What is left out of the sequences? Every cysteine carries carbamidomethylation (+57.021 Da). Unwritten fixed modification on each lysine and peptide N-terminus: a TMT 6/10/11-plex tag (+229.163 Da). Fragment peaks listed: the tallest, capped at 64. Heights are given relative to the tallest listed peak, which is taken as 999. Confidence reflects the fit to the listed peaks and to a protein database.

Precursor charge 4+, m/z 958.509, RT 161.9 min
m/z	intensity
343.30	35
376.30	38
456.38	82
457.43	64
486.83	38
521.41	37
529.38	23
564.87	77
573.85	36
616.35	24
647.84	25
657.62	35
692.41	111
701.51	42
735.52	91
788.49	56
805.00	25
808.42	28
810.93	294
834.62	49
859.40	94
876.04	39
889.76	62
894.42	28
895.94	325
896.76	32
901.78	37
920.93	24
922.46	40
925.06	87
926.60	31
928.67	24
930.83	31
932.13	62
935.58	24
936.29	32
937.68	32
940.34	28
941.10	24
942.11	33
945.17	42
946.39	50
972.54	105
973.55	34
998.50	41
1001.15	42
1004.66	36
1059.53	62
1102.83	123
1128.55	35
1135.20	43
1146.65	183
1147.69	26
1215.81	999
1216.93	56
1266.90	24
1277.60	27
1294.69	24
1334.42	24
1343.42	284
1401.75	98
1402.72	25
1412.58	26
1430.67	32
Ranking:
  EGLSGDALSSPSAPEPVVGTPDDKLDADYIK (99%)
PTMs: only the fixed ones | Formula: C160[13C]12H275N36[15N]3O58 | Share of listed intensity explained: 67% | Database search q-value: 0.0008 | Source protein: SEC14-like protein 1 (SEC14L1, Q92503) | Species: Homo sapiens
Fragment assignments:
y1: 376.30
b3: 529.38
b4: 616.35
y16+++: 735.52
b6: 788.49
y18+++: 810.93
b7: 859.40
y11++: 876.04
y21+++: 895.94
y22+++: 925.06
y12++: 926.60
y6-H2O: 935.58
b8: 972.54
b8 M+1: 973.55
y14++: 1004.66
b9: 1059.53
y16++: 1102.83
b10-H2O: 1128.55
b10: 1146.65
b10 M+1: 1147.69
y18++: 1215.81
y20++: 1294.69
y21++: 1343.42
b13: 1401.75
b13 M+1: 1402.72

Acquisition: Material from Homo sapiens was analysed. The sample: run type: fraction series; strain: Jurkat; material: cells; health: T-cell acute lymphoblastic leukemia cell line; time: 4 hours; tmt channels: vehicle (DMSO) x3, ALV1 1 µM, ALV2 1 µM; fraction: 15. Proteolysis: trypsin. MS2 spectra: CID, acquired on Orbitrap Fusion Lumos. Fragment masses are of low resolution, good to about 0.5 m/z.